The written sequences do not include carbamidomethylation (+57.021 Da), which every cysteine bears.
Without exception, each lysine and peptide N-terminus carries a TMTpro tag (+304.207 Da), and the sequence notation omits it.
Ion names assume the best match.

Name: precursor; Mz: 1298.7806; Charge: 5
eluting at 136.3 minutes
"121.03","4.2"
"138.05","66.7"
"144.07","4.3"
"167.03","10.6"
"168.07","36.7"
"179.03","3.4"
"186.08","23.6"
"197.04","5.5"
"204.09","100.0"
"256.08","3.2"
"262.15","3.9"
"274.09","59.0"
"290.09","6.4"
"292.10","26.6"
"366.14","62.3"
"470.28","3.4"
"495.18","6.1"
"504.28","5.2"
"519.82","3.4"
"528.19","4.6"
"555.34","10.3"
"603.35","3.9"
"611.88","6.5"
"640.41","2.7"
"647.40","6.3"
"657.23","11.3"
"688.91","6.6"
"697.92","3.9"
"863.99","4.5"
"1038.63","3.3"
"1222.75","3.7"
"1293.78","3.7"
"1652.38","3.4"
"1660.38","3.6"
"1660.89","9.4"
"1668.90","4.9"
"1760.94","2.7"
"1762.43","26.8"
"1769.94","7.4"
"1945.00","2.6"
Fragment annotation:
204.09,ox HexNAc
138.05,ox HexNAc fragment
366.14,ox HexHexNAc
274.09,ox NeuAc-H2O
168.07,ox HexNAc-2H2O
1762.43,Y1++
292.10,ox NeuAc
186.08,ox HexNAc-H2O
657.23,ox HexHexNAcNeuAc
555.34,b8++
1660.89,Y0++
688.91,b11-H2O++
611.88,b9++
290.09,ox NeuGc-H2O
647.40,b10++
504.28,y4
528.19,ox Hex2HexNAc
863.99,b14++
144.07,ox HexNAc fragment
603.35,y5
697.92,b11++
262.15,y2
1293.78,b10
1222.75,b9
519.82,b7++
470.28,b6++
1038.63,b7
640.41,b3
1945.00,Y3++
Possible identities:
1) VVHAVEVALATFNAESN[Glycan:HexNAc5Hex6NeuAc3NeuGc1]GSYLQLVEISR selected as M+1 - 0.90
Modified residues: an N-glycan of composition HexNAc5Hex6NeuAc3NeuGc1 on N17; Formula: C262[13C]7H432N46[15N]2O134; Calculated monoisotopic mass: 6487.8641 Da; Taxon: Bos taurus; Observed mass: 6488.867 Da (M+1 peak)

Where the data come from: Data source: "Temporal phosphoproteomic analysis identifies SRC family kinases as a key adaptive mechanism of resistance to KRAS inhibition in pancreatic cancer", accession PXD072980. The sample material stems from Homo sapiens. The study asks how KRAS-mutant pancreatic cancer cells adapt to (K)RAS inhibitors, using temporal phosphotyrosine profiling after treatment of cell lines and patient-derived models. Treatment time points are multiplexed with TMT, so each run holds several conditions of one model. Sample details: strain: Panc 04.03; material: pancreatic cancer cells. Protease for the digest: trypsin. Spectra were recorded on Orbitrap Exploris 480 using HCD fragmentation.